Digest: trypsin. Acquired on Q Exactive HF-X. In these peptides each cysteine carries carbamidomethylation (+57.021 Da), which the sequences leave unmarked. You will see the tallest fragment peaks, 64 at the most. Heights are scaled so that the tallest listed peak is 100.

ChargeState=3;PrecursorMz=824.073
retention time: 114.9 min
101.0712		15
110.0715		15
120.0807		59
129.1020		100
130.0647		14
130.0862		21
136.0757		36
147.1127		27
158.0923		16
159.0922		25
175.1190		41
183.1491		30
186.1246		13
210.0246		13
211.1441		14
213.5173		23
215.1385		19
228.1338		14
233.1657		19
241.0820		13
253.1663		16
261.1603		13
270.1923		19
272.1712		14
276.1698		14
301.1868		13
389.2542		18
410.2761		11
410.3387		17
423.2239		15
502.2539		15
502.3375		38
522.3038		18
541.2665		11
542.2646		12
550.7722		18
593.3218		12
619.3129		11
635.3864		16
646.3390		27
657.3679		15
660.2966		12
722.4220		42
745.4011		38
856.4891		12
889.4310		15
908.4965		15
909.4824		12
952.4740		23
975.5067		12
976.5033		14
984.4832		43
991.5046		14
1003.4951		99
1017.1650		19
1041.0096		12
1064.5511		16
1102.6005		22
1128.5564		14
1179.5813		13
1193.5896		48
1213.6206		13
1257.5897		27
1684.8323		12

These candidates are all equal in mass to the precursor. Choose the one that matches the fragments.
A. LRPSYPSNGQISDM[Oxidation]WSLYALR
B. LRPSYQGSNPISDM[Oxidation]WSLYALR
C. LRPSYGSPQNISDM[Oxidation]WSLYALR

Result: B, LRPSYQGSNPISDM[Oxidation]WSLYALR. The counts of b and y ions that match are 9 for A, 12 for B and 9 for C.

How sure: 90%
Labelled peaks: 1003.4951 (b9), 1193.5896 (y10-CH4SO), 722.4220 (y6), 175.1190 (y1), 745.4011 (b6), 136.0757 (immonium Y), 1257.5897 (y10), 159.0922 (immonium W), 270.1923 (b2), 550.7722 (b10^2+), 522.3038 (y4), 253.1663 (b2-NH3), 158.0923 (y1-NH3), 635.3864 (y5), 502.2539 (b9^2+), 908.4965 (y7), 101.0712 (immonium Q), 976.5033 (a9 isotope), 1213.6206 (b11), 975.5067 (a9), 542.2646 (b10-NH3^2+)